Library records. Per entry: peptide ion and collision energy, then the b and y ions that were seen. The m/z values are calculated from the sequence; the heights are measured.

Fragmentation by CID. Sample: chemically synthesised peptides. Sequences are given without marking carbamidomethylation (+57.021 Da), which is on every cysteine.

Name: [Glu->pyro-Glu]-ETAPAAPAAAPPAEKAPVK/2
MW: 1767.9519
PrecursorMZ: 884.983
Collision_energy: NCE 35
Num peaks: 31
343.234 5 y3
381.177 18 b4
414.271 8 y4
452.214 41 b5
468.779 2 y9 2+
523.251 33 b6
539.816 2 y11 2+
542.366 4 y5
575.335 1 y12 2+
620.304 3 b7
623.861 35 y13 2+
659.380 11 y14 2+
671.409 2 y6
691.341 5 b8
694.898 2 y15 2+
742.446 2 y7
743.425 26 y16 2+
762.378 9 b9
778.943 24 y17 2+
811.930 2 b18 2+
833.415 9 b10
839.499 6 y8
936.551 100 y9
1007.588 24 y10
1078.625 10 y11
1149.663 5 y12
1246.715 82 y13
1317.753 5 y14
1355.695 7 b15
1426.733 10 b16
1622.854 3 b18

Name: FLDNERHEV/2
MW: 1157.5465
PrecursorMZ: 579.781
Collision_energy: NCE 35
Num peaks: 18
247.129 2 y2
261.160 10 b2
376.187 10 b3
384.188 8 y3
392.191 16 y6 2+
449.704 27 y7 2+
456.720 29 b7 2+
490.230 2 b4
506.246 25 y8 2+
521.241 100 b8 2+
540.289 20 y4
619.272 5 b5
669.331 7 y5
775.373 10 b6
783.374 22 y6
898.401 48 y7
912.432 23 b7
1011.485 2 y8

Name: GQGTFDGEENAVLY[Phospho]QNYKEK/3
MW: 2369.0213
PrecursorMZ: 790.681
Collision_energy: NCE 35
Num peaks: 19
344.156 2 b4
491.225 1 b5
526.726 2 y7 2+
583.268 5 y8 2+
606.252 3 b6
632.802 2 y9 2+
668.321 1 y10 2+
681.357 3 y5
725.342 3 y11 2+
809.415 2 y6
854.385 2 y13 2+
882.896 19 y14 2+
940.409 37 y15 2+
1013.943 46 y16 2+
1035.401 2 b10
1052.445 4 y7
1064.467 17 y17 2+
1092.978 100 y18 2+
1165.529 3 y8

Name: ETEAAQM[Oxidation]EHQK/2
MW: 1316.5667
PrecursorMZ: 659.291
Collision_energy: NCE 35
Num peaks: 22
275.171 17 y2
360.140 17 b3
412.230 29 y3
431.177 17 b4
444.206 8 y7 2+
479.724 54 y8 2+
502.214 17 b5
522.209 8 b9 2+
541.273 50 y4
544.245 54 y9 2+
586.238 17 b10 2+
594.769 100 y10 2+
630.273 46 b6
688.308 71 y5
777.308 8 b7
816.367 83 y6
887.404 58 y7
906.351 8 b8
958.441 42 y8
1043.410 12 b9
1087.484 8 y9
1171.468 33 b10

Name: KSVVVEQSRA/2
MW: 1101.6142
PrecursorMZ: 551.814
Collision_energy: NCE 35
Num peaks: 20
216.134 5 b2
246.156 2 y2
315.203 7 b3
333.188 8 y3
385.724 2 b7 2+
394.717 2 y7 2+
414.271 18 b4
444.251 2 y8 2+
461.247 26 y4
487.767 2 y9 2+
507.291 44 b9 2+
513.340 20 b5
590.289 56 y5
642.382 9 b6
689.358 83 y6
770.441 4 b7
788.426 64 y7
857.473 2 b8
887.495 46 y8
974.527 100 y9